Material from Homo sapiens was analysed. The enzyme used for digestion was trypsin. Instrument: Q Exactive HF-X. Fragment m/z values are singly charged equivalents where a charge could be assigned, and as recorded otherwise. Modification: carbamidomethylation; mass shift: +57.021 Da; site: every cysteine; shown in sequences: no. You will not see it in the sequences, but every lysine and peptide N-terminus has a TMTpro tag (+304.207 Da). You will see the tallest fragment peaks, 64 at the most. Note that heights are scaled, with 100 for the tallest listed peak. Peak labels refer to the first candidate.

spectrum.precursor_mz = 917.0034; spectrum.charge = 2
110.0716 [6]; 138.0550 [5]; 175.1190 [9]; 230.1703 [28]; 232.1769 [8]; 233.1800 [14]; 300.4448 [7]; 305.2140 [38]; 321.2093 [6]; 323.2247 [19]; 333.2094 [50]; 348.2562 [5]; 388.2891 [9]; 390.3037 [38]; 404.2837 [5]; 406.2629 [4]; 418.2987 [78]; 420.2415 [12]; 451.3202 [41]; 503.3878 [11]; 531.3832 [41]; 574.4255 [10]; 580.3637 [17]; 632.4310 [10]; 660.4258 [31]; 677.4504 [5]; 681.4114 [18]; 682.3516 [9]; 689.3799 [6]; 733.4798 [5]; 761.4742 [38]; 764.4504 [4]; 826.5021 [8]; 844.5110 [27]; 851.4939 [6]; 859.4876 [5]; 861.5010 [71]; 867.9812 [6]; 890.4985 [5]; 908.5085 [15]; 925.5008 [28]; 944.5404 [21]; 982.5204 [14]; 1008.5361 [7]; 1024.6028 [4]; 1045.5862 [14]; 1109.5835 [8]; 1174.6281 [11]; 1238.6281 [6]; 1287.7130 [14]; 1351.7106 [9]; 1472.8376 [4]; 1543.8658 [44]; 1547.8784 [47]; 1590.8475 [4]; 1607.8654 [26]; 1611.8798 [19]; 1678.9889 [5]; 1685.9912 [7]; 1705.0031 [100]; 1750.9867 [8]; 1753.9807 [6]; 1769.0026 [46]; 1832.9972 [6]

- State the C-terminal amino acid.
  Residue: lysine (K).

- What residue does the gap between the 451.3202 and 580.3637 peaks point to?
  The two peaks differ by 129.0435; this matches glutamate (E), residue mass 129.0426.

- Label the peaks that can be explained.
  y1 +K = 451.32, y2 +E = 580.36, y3 +T = 681.41, y5 +PM(ox) = 925.50, b1 +I = 418.30, b2 +I = 531.38, b3 +E = 660.43, b4 +T = 761.47, b5 +M(ox) = 908.51, y4-64 = 764.45, y5-64 = 861.50, y6-64 = 1008.54, y7-64 = 1109.58, y8-64 = 1238.63, y9-64 = 1351.71, b5-64 = 844.51, b5-18 = 890.50, a1 = 390.30, a2 = 503.39, a3 = 632.43, a4 = 733.48, parent = 1833.00, cleaved tag = 305.21

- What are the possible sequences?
  #1 IIETM(ox)PM(ox)TEK, 0.99

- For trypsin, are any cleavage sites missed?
  Zero.

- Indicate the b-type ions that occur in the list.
  b1, b2, b3, b4 and b5.